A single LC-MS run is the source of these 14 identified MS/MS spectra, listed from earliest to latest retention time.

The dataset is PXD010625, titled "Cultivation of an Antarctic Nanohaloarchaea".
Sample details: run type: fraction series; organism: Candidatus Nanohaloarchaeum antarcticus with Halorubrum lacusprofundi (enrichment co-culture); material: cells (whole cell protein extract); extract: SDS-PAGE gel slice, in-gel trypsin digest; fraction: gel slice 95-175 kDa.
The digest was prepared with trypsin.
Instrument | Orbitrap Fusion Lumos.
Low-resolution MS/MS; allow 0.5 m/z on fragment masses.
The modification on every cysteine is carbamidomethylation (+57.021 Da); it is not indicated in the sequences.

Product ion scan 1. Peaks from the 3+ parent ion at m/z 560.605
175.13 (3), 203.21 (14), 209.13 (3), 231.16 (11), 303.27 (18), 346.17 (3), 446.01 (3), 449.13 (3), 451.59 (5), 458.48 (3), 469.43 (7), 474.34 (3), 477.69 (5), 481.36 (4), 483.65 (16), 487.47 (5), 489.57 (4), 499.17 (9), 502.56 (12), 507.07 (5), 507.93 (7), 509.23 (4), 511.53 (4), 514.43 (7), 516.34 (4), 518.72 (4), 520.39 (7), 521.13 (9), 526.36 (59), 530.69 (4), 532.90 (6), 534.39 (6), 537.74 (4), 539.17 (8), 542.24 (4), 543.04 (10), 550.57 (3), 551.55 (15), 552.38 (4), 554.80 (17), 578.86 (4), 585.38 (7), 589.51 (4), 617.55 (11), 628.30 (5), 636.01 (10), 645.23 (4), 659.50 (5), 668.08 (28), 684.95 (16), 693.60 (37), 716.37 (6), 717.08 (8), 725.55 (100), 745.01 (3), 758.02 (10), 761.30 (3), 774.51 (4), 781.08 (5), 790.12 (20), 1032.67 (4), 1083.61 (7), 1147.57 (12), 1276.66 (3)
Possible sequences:
* TEDTGM[Oxidation]RVEQVDKR - near certain
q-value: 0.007
Order not fixed by the main ion series: G5-V8, Q10-D12
Marked peaks: 175.13 = y(1), 303.27 = y(2), 645.23 = y(5), 774.51 = y(6), 617.55 = y(10)²⁺, 668.08 = y(11)²⁺, 725.55 = y(12)²⁺, 790.12 = y(13)²⁺, 231.16 = b(2), 346.17 = b(3), 502.56 = b(13)³⁺, 499.17 = y(4)-H2O, 628.30 = y(5)-NH3, 521.13 = y(13)-H2O³⁺, 203.21 = a(2), 554.80 = p-H2O³⁺

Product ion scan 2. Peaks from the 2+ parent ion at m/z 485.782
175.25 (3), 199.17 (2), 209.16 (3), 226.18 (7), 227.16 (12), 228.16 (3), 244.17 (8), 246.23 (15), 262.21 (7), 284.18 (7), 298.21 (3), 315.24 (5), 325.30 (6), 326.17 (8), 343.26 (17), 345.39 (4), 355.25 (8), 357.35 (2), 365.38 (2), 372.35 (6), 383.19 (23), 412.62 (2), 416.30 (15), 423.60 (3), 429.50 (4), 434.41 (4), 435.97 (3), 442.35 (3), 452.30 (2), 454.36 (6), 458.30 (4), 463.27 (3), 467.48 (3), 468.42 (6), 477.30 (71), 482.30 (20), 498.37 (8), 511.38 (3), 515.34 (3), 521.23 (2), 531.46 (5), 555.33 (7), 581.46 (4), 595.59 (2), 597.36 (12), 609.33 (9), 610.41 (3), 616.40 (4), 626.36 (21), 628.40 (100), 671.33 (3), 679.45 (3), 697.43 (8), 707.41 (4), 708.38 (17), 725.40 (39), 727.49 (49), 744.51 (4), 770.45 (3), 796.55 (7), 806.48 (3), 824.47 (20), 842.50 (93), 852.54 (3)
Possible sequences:
* KDVPDAVVK - near certain
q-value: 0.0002
Order not fixed by the main ion series: P4-D5
Marked peaks: 246.23 = y(2), 345.39 = y(3), 416.30 = y(4), 628.40 = y(6), 727.49 = y(7), 842.50 = y(8), 244.17 = b(2), 343.26 = b(3), 555.33 = b(5), 626.36 = b(6), 725.40 = b(7), 824.47 = b(8), 226.18 = b(2)-H2O, 227.16 = b(2)-NH3, 325.30 = b(3)-H2O, 326.17 = b(3)-NH3, 609.33 = b(6)-NH3, 707.41 = b(7)-H2O, 708.38 = b(7)-NH3, 806.48 = b(8)-H2O, 315.24 = a(3), 697.43 = a(7)

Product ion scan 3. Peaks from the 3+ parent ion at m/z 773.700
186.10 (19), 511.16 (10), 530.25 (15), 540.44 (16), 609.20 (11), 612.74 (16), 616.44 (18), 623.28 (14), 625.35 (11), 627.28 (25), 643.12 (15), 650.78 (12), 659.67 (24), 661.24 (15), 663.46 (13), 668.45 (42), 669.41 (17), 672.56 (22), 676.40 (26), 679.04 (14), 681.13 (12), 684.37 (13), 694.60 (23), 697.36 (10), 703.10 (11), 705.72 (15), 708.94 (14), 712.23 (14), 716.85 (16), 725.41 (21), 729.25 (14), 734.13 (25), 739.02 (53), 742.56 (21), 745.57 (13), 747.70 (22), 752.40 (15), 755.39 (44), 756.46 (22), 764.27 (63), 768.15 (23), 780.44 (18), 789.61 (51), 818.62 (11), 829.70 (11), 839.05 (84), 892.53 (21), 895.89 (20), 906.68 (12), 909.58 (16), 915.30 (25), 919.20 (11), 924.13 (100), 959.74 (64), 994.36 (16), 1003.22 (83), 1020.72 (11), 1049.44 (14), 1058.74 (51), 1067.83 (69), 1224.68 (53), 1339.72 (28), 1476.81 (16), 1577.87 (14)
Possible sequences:
* GQESAGIVTHDGFQQHSHVER - near certain
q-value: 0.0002
Order not fixed by the main ion series: G1-Q2, G12-F13, H18-R21
Marked peaks: 540.44 = y(4), 627.28 = y(5), 764.27 = y(6), 892.53 = y(7), 1020.72 = y(8), 511.16 = y(8)²⁺, 1224.68 = y(10), 612.74 = y(10)²⁺, 1339.72 = y(11), 1476.81 = y(12), 739.02 = y(12)²⁺, 1577.87 = y(13), 789.61 = y(13)²⁺, 839.05 = y(14)²⁺, 895.89 = y(15)²⁺, 924.13 = y(16)²⁺, 616.44 = y(16)³⁺, 959.74 = y(17)²⁺, 1003.22 = y(18)²⁺, 1067.83 = y(19)²⁺, 712.23 = y(19)³⁺, 186.10 = b(2), 530.25 = b(6), 742.56 = b(8), 650.78 = b(13)²⁺, 780.44 = y(13)-H2O²⁺, 1058.74 = y(19)-H2O²⁺, 625.35 = b(7)-H2O, 725.41 = b(8)-NH3, 768.15 = p-H2O³⁺

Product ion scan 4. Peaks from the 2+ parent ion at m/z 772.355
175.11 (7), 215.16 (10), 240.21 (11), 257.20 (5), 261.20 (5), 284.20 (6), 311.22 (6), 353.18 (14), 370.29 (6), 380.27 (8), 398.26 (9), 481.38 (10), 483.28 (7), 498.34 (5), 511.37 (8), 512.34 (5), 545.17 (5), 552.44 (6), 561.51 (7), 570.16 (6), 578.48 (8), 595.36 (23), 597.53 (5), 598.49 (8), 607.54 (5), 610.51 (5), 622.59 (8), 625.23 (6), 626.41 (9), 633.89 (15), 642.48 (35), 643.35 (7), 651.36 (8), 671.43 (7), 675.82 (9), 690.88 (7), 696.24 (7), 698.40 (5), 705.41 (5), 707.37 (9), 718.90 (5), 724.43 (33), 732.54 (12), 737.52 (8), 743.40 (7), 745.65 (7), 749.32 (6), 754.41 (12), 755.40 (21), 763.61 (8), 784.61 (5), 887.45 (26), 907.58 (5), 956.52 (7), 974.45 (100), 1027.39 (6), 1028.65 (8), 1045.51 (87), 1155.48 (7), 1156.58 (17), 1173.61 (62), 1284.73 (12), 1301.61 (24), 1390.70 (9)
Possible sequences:
* EIQQASYEYQER - near certain
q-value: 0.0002
Order not fixed by the main ion series: E1-I2, Y9-E11
Marked peaks: 175.11 = y(1), 595.36 = y(4), 724.43 = y(5), 887.45 = y(6), 974.45 = y(7), 1045.51 = y(8), 1173.61 = y(9), 1301.61 = y(10), 651.36 = y(10)²⁺, 707.37 = y(5)-NH3, 956.52 = y(7)-H2O, 1155.48 = y(9)-H2O, 1156.58 = y(9)-NH3, 642.48 = y(10)-H2O²⁺, 353.18 = b(3)-H2O, 481.38 = b(4)-H2O, 552.44 = b(5)-H2O, 215.16 = a(2)

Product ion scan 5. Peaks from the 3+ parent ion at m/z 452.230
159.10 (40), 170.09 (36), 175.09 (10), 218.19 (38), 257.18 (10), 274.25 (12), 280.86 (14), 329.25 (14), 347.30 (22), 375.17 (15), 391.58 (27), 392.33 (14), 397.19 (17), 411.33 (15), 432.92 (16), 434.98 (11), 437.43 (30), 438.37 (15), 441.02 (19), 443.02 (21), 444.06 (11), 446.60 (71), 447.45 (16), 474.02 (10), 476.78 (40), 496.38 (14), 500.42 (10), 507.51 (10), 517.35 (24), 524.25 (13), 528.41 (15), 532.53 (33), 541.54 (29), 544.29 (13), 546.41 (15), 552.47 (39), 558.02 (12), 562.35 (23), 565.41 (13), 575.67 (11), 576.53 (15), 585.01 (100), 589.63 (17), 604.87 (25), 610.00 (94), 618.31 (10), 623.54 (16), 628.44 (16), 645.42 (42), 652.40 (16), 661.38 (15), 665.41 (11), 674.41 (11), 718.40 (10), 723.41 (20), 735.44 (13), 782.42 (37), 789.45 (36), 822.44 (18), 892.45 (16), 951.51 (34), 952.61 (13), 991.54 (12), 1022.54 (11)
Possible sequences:
* WSEGLHQAVEAK - near certain
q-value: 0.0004
Order not fixed by the main ion series: G4-L5, A8-V9
Marked peaks: 218.19 = y(2), 347.30 = y(3), 517.35 = y(5), 645.42 = y(6), 782.42 = y(7), 476.78 = y(9)²⁺, 541.54 = y(10)²⁺, 585.01 = y(11)²⁺, 274.25 = b(2), 604.87 = b(11)²⁺, 329.25 = y(3)-H2O, 375.17 = a(3), 446.60 = p-H2O³⁺, 159.10 = W immonium

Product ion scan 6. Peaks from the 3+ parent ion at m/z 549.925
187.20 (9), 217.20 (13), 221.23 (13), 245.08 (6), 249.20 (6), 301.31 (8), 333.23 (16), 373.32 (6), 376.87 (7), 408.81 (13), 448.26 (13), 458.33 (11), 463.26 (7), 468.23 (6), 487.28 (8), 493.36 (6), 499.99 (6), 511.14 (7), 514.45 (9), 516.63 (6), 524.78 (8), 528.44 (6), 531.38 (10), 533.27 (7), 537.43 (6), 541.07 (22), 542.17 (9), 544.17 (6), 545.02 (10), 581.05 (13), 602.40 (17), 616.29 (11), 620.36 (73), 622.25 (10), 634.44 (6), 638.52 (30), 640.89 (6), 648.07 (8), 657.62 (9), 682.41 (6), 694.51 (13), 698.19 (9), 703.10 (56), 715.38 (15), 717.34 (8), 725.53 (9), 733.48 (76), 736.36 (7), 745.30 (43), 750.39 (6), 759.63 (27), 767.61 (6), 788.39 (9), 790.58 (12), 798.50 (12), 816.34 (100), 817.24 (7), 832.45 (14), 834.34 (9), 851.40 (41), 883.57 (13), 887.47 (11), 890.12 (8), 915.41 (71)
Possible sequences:
* HYADEEAVLATDGTR - near certain
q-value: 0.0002
Order not fixed by the main ion series: H1-D4, A10-T11, G13-R15
Marked peaks: 333.23 = y(3), 448.26 = y(4), 620.36 = y(6), 733.48 = y(7), 832.45 = y(8), 487.28 = b(4), 616.29 = b(5), 745.30 = b(6), 373.32 = b(6)²⁺, 816.34 = b(7), 408.81 = b(7)²⁺, 915.41 = b(8), 458.33 = b(8)²⁺, 715.38 = y(7)-H2O, 717.34 = a(6), 817.24 = b(7)+i

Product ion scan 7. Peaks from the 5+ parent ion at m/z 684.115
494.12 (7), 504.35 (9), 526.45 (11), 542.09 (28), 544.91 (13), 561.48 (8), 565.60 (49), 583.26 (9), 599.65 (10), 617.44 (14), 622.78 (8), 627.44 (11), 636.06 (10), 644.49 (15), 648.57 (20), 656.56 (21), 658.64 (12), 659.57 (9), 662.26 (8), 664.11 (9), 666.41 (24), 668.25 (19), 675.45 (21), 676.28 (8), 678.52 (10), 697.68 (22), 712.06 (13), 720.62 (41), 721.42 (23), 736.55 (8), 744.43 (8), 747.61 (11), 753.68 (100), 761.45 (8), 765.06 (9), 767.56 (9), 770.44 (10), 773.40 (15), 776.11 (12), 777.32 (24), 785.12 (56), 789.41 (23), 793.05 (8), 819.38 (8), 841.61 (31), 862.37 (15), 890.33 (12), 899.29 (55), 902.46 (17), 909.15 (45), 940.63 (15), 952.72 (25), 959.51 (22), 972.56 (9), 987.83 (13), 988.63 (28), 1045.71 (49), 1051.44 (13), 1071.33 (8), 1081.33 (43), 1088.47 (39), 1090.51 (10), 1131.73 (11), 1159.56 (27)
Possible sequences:
* LDRDGSEEGEAPADASPSRPDFEEEIGKQER - very likely
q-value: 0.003
Order not fixed by the main ion series: L1-E7, D14-A15, P17-E23, E24-I26, G27-R31
Marked peaks: 617.44 = y(5), 988.63 = y(8), 909.15 = y(15)²⁺, 952.72 = y(16)²⁺, 1045.71 = y(18)²⁺, 1081.33 = y(19)²⁺, 753.68 = y(20)³⁺, 773.40 = b(7), 902.46 = b(8), 959.51 = b(9), 1088.47 = b(10), 544.91 = b(10)²⁺, 1159.56 = b(11)

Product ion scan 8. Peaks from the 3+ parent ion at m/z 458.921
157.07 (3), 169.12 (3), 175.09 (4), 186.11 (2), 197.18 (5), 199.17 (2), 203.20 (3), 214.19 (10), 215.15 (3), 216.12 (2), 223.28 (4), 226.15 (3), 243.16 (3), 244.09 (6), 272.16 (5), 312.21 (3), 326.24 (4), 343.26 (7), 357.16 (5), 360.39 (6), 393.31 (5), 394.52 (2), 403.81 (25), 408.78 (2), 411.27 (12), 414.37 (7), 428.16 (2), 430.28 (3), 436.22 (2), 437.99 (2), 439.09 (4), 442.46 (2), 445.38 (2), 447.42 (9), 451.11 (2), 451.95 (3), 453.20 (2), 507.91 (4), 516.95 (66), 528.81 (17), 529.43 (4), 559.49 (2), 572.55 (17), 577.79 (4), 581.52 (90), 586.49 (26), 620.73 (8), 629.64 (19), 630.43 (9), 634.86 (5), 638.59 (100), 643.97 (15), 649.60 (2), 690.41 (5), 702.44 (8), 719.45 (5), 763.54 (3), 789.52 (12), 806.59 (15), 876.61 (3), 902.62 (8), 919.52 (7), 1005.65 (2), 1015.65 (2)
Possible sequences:
* VNEILSGSFRPR - near certain
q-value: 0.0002
Order not fixed by the main ion series: G7-R10
Marked peaks: 175.09 = y(1), 272.16 = y(2), 719.45 = y(6), 360.39 = y(6)²⁺, 806.59 = y(7), 403.81 = y(7)²⁺, 919.52 = y(8), 516.95 = y(9)²⁺, 581.52 = y(10)²⁺, 638.59 = y(11)²⁺, 214.19 = b(2), 343.26 = b(3), 411.27 = y(3)-NH3, 702.44 = y(6)-NH3, 789.52 = y(7)-NH3, 1015.65 = y(9)-NH3, 572.55 = y(10)-H2O²⁺, 629.64 = y(11)-H2O²⁺, 197.18 = b(2)-NH3, 326.24 = b(3)-NH3, 186.11 = a(2)

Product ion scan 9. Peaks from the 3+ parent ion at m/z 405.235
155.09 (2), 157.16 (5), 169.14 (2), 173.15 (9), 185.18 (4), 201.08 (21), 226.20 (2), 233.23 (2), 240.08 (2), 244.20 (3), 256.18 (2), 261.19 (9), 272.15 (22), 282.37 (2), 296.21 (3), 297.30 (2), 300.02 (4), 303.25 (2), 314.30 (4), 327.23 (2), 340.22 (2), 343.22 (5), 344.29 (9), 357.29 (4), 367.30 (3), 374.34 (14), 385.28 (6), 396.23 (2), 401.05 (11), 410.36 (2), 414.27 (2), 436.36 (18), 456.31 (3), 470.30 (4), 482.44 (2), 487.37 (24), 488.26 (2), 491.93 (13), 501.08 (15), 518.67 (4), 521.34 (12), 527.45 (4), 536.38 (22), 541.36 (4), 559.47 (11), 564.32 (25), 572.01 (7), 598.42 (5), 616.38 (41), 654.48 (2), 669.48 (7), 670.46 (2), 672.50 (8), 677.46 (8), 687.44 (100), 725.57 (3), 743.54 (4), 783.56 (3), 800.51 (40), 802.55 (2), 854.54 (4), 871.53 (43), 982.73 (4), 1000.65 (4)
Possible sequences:
* AAAEALAELARK - near certain
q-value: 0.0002
Order not fixed by the main ion series: R11-K12
Marked peaks: 303.25 = y(2), 374.34 = y(3), 487.37 = y(4), 244.20 = y(4)²⁺, 616.38 = y(5), 687.44 = y(6), 344.29 = y(6)²⁺, 800.51 = y(7), 401.05 = y(7)²⁺, 871.53 = y(8), 436.36 = y(8)²⁺, 1000.65 = y(9), 501.08 = y(9)²⁺, 536.38 = y(10)²⁺, 572.01 = y(11)²⁺, 343.22 = b(4), 414.27 = b(5), 456.31 = b(10)²⁺, 357.29 = y(3)-NH3, 470.30 = y(4)-NH3, 854.54 = y(8)-NH3, 491.93 = y(9)-H2O²⁺, 488.26 = y(4)+i

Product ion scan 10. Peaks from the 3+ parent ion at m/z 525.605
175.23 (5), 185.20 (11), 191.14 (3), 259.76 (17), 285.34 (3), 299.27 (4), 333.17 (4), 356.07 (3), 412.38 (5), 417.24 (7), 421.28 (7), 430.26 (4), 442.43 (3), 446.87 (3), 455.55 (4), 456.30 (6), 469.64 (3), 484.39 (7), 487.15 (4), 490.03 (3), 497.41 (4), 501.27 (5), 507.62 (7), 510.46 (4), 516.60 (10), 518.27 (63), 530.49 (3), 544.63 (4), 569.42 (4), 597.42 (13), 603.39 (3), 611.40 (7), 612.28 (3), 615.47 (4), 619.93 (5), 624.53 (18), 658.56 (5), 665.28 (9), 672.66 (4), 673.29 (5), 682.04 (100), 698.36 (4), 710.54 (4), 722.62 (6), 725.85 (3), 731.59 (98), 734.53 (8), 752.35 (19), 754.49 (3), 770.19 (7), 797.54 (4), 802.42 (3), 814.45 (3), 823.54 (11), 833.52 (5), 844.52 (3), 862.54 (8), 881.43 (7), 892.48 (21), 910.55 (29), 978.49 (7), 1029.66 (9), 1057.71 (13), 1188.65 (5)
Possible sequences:
* IVDRIPESFPMDR - near certain
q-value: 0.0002
Order not fixed by the main ion series: M11-D12
Marked peaks: 175.23 = y(1), 421.28 = y(3), 518.27 = y(4), 259.76 = y(4)²⁺, 665.28 = y(5), 333.17 = y(5)²⁺, 752.35 = y(6), 881.43 = y(7), 978.49 = y(8), 624.53 = y(10)²⁺, 682.04 = y(11)²⁺, 731.59 = y(12)²⁺, 484.39 = b(4), 597.42 = b(5), 299.27 = b(5)²⁺, 823.54 = b(7), 412.38 = b(7)²⁺, 910.55 = b(8), 1057.71 = b(9), 501.27 = y(4)-NH3, 892.48 = b(8)-H2O, 185.20 = a(2), 1029.66 = a(9)

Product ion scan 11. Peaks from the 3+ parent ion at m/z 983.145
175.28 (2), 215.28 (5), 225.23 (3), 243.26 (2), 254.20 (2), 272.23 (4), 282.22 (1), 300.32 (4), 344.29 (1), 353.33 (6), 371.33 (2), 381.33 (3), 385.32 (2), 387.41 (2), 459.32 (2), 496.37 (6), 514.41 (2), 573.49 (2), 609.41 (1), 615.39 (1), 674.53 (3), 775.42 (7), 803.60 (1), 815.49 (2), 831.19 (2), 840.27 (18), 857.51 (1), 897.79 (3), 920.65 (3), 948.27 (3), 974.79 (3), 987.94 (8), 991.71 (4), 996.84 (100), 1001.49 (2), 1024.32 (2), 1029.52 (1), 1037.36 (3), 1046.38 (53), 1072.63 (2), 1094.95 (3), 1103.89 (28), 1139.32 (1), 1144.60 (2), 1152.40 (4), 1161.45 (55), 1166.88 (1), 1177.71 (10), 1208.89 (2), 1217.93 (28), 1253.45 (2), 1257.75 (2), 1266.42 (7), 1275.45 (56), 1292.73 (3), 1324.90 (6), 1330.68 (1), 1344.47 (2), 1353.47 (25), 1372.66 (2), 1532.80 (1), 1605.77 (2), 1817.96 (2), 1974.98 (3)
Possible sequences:
* ELGVDIDDVPTDETRDGEAFVTGEIVR - near certain
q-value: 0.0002
Order not fixed by the main ion series: E1-L2, T14-R15, G17-E18, F20-V21, T22-R27
Marked peaks: 674.53 = y(6), 920.65 = y(8), 991.71 = y(9), 1177.71 = y(11), 1292.73 = y(12), 775.42 = y(14)²⁺, 840.27 = y(15)²⁺, 897.79 = y(16)²⁺, 948.27 = y(17)²⁺, 996.84 = y(18)²⁺, 1046.38 = y(19)²⁺, 1103.89 = y(20)²⁺, 1161.45 = y(21)²⁺, 1217.93 = y(22)²⁺, 1275.45 = y(23)²⁺, 1324.90 = y(24)²⁺, 1353.47 = y(25)²⁺, 243.26 = b(2), 300.32 = b(3), 857.51 = b(8), 1974.98 = y(18)-NH3, 1037.36 = y(19)-H2O²⁺, 1266.42 = y(23)-H2O²⁺, 1344.47 = y(25)-H2O²⁺, 225.23 = b(2)-H2O, 381.33 = b(4)-H2O, 215.28 = a(2), 272.23 = a(3), 371.33 = a(4)

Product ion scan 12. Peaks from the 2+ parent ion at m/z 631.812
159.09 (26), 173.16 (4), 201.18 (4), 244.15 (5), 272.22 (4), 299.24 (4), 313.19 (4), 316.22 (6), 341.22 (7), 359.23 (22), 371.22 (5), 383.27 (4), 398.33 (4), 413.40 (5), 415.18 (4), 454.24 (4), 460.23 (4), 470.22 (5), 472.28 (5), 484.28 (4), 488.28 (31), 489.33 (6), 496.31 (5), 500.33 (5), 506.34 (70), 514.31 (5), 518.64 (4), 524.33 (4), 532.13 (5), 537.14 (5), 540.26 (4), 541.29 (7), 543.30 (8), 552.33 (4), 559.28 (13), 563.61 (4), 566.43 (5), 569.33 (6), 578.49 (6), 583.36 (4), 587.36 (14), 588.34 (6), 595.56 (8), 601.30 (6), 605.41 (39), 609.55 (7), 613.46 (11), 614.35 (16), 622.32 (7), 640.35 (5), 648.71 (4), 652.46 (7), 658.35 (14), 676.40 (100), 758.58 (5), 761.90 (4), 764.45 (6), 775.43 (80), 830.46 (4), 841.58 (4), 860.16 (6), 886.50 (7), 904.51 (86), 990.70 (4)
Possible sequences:
* DGWEVAVPSFR - near certain
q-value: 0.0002
Order not fixed by the main ion series: D1-G2, P8-R11
Marked peaks: 506.34 = y(4), 605.41 = y(5), 676.40 = y(6), 775.43 = y(7), 904.51 = y(8), 173.16 = b(2), 359.23 = b(3), 488.28 = b(4), 587.36 = b(5), 658.35 = b(6), 758.58 = y(7)-NH3, 886.50 = y(8)-H2O, 341.22 = b(3)-H2O, 470.22 = b(4)-H2O, 569.33 = b(5)-H2O, 640.35 = b(6)-H2O, 460.23 = a(4), 559.28 = a(5), 159.09 = W immonium

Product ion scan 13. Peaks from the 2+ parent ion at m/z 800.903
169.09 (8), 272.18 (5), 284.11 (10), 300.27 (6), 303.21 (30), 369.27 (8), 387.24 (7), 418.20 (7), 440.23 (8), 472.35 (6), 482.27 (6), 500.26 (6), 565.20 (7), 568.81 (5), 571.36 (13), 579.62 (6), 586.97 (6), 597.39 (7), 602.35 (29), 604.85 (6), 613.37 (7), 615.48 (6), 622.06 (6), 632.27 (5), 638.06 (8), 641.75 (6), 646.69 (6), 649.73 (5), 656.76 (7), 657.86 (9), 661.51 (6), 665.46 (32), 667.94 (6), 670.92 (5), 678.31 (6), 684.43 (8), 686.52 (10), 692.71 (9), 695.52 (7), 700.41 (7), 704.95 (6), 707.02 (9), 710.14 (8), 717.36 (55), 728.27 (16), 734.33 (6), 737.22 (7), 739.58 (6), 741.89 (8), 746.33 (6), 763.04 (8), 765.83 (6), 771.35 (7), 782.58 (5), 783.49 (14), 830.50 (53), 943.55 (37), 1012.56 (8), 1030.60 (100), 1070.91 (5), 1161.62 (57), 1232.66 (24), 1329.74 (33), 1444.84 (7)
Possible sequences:
* GVDPAMSLLDAIDQR - near certain
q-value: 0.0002
Order not fixed by the main ion series: G1-V2, A11-I12, Q14-R15
Marked peaks: 303.21 = y(2), 418.20 = y(3), 602.35 = y(5), 717.36 = y(6), 830.50 = y(7), 943.55 = y(8), 472.35 = y(8)²⁺, 1030.60 = y(9), 1161.62 = y(10), 1232.66 = y(11), 1329.74 = y(12), 665.46 = y(12)²⁺, 1444.84 = y(13), 272.18 = b(3), 369.27 = b(4), 440.23 = b(5), 571.36 = b(6), 771.35 = b(8), 700.41 = y(6)-NH3, 1012.56 = y(9)-H2O

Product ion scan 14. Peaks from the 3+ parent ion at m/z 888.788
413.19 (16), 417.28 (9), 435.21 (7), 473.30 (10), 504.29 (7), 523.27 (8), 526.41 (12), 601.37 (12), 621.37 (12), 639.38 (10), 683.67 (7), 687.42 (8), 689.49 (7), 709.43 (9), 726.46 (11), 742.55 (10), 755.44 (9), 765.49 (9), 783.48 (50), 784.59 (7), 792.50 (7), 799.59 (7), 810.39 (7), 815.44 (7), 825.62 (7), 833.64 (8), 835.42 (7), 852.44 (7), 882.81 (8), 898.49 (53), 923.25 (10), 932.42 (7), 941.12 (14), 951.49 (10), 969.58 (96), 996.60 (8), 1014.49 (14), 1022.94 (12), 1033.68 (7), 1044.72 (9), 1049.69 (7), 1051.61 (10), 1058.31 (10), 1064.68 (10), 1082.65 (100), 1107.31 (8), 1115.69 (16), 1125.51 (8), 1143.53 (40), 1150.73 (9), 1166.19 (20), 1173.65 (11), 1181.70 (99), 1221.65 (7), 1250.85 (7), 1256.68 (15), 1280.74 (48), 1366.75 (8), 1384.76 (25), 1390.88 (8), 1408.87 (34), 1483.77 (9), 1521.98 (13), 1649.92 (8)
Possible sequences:
* YGITDAYTEELQVVLADGSLIHTR - near certain
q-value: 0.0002
Order not fixed by the main ion series: Y1-G2, T8-E9, H22-R24
Marked peaks: 413.19 = y(3), 526.41 = y(4), 639.38 = y(5), 726.46 = y(6), 783.48 = y(7), 898.49 = y(8), 969.58 = y(9), 1082.65 = y(10), 1181.70 = y(11), 1280.74 = y(12), 1408.87 = y(13), 1521.98 = y(14), 941.12 = y(17)²⁺, 1022.94 = y(18)²⁺, 1058.31 = y(19)²⁺, 1115.69 = y(20)²⁺, 1166.19 = y(21)²⁺, 815.44 = y(22)³⁺, 435.21 = b(4), 621.37 = b(6), 1014.49 = b(9), 1143.53 = b(10), 1256.68 = b(11), 1384.76 = b(12), 1483.77 = b(13), 742.55 = b(13)²⁺, 709.43 = y(6)-NH3, 765.49 = y(7)-H2O, 951.49 = y(9)-H2O, 1064.68 = y(10)-H2O, 1390.88 = y(13)-H2O, 417.28 = b(4)-H2O, 1125.51 = b(10)-H2O, 1366.75 = b(12)-H2O, 882.81 = p-H2O³⁺, 784.59 = y(7)+i